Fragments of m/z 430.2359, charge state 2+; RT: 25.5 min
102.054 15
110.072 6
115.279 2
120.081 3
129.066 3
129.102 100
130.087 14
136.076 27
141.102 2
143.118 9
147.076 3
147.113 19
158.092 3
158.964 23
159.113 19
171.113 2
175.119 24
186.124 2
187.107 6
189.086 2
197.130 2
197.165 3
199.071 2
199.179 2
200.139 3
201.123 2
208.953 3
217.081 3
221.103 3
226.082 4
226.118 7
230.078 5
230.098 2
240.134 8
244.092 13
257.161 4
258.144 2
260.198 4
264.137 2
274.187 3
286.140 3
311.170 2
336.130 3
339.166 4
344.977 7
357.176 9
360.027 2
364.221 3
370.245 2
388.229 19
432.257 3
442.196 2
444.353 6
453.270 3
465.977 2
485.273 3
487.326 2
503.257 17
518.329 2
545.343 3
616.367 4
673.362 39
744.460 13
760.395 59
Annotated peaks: y7 760.395 | y6 673.362 | y1 175.119 | a2 159.113 | y3 388.229 | y4 503.257 | internal SGI-H2O 240.134 | b3-H2O 226.118 | b2 187.107 | y2-NH3 257.161 | internal GID 286.140 | y1-NH3 158.092 | y2 274.187 | internal SGI 258.144
Possible peptides:
1) VSGIDNVR, 99%
Calculated mass: 858.4559 Da | Mass error: +1.5 ppm | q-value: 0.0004 | Protein: DNA replication and repair protein RecF (recF, A0AAE6IR10) | Location: 207-214

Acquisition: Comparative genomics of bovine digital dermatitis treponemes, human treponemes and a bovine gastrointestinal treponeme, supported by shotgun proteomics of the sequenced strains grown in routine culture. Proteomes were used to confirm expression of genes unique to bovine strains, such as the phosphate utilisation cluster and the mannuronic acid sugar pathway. The sample: material: cell pellet. The proteins had been digested by trypsin. MS used: Q Exactive.